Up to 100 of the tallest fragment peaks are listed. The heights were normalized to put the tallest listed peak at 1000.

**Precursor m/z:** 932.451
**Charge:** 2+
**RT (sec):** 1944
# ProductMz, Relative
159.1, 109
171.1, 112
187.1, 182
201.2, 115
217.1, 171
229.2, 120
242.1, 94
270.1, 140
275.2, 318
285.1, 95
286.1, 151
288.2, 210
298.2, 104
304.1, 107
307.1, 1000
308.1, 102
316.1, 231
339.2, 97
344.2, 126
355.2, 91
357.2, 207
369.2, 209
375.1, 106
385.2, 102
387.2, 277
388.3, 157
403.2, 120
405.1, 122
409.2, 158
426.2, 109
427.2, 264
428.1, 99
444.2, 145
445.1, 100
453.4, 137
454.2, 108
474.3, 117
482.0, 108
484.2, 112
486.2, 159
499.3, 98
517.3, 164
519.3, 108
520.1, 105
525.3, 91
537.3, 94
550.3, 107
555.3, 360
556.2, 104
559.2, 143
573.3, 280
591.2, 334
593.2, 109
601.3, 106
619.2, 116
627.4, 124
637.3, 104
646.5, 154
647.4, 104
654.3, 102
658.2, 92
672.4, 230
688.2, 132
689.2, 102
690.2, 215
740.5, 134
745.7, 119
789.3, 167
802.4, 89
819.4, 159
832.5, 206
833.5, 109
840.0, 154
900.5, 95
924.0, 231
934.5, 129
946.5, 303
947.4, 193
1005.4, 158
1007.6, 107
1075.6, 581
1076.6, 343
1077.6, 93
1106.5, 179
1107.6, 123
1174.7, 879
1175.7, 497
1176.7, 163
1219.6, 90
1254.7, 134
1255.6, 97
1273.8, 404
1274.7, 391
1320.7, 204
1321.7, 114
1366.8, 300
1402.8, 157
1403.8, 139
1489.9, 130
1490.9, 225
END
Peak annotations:
275.2 → y2
388.3 → y3
517.3 → y4
646.5 → y5
832.5 → y6
946.5 → y7
1075.6 → y8
1174.7 → y9
1273.8 → y10
637.3 → y10 2+
1402.8 → y11
1489.9 → y12
187.1 → b2
288.2 → b3
375.1 → b4
591.2 → b6
690.2 → b7
789.3 → b8
499.3 → y4-H2O
270.1 → b3-H2O
357.2 → b4-H2O
444.2 → b5-H2O
573.3 → b6-H2O
672.4 → b7-H2O
900.5 → b9-H2O
833.5 → y6 M+1
947.4 → y7 M+1
1076.6 → y8 M+1
1175.7 → y9 M+1
1274.7 → y10 M+1
1403.8 → y11 M+1
Suggested sequence: ADTSSEVVENWEEIKK
Conf.: 99%
Chemical formula: C80H126N20O31 | Share of listed intensity explained: 43% | Bonds covered: 13 of 15 | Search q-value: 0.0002 | Source protein: MazG family protein (Ccel_3086, B8I052) | Observed mass: 1862.887 Da | Residues the ladder does not order: A1-D2

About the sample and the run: Experimental condition: organism: Ruminiclostridium cellulolyticum + Desulfovibrio vulgaris + Methanospirillum hungatei + Methanosaeta concilii; strain: H10 + Hildenborough + JF-1 + GP6; material: cells (quad-culture cell pellet); medium: modified VM medium with 10 g/L cellulose. Proteins were digested with trypsin. Precursors were fragmented using HCD; instrument: LTQ Orbitrap Elite. Expect fragment mass errors of up to 0.5 m/z.